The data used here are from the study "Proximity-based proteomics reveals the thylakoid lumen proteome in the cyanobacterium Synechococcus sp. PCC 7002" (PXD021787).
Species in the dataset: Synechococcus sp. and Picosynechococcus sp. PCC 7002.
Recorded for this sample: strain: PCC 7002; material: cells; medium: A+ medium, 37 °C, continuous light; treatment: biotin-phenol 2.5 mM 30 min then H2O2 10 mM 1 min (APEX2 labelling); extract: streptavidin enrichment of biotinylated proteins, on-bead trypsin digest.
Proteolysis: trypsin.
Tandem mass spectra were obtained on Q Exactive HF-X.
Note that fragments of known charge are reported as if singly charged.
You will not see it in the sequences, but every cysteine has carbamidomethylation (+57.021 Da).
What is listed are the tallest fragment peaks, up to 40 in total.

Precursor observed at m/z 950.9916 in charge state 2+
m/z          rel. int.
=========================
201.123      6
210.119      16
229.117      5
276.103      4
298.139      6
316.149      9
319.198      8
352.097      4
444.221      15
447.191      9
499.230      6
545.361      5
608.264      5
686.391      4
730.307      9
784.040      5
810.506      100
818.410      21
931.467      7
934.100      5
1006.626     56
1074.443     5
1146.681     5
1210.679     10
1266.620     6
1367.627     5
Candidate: ELTEAM(+15.99)GM(+15.99)PVPPALLTAK
P(correct): 0.90
PTMs: oxidation on M6 and oxidation on M8
Theoretical neutral mass: 1899.9686 Da
Share of listed intensity explained: 61%
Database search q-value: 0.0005
Source protein: NAD(P)H-quinone oxidoreductase subunit K (ndhK, B1XMK4)
Protein positions: 221-238
Precursor neutral mass: 1899.969 Da
Order taken from the database: E1-M6, G7-M8, P9-V10, P11-A13, T16-K18
Peak identities: 319.198 y3 +TAK, 545.361 y5 +LL, 810.506 y8 +PPA, 1006.626 y10 +PV, 1210.679 y12 +GM(+15.99), 201.123 y2-NH3, 1146.681 y12-CH4SO, 730.307 b7-H2O, 352.097 internal-M(+15.99)GM(+15.99)